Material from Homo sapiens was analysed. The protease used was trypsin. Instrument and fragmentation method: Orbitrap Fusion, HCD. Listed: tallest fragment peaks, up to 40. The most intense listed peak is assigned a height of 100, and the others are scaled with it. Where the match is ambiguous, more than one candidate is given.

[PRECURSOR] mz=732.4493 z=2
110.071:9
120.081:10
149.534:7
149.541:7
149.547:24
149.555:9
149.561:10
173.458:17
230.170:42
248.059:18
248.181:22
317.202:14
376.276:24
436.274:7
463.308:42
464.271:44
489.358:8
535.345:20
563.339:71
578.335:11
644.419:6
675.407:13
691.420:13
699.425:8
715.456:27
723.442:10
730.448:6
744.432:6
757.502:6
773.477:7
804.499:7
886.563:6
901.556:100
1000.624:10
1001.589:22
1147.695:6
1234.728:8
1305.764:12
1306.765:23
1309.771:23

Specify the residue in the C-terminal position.
Lysine, written K.

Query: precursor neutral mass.
1462.884 Da, found by subtracting 1.00728 from the m/z and multiplying the difference by 2.

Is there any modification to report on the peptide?
Yes, as follows: a TMT 6/10/11-plex tag on the N-terminus and a TMT 6/10/11-plex tag on K9.

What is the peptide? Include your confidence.
[+229.1629]-SFVPLLDSK[+229.1629], high

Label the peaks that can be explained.
- immonium F, 120.081
- tag ion, 230.170
- b1+, 317.202
- y1+, 376.276
- a2+, 436.274
- y2+, 463.308
- b2+, 464.271
- a3+, 535.345
- b3+, 563.339
- y3+, 578.335
- y4+, 691.420
- precursor-H2O++, 723.442
- b5+, 773.477
- y5+, 804.499
- b6+, 886.563
- y6+, 901.556
- y7+, 1000.624
- b7+, 1001.589
- y8+, 1147.695

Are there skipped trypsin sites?
No.

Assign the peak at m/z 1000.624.
The identity of the m/z 1000.624 peak is y7+: the last 7 residues (VPLLDSK), charge 1+.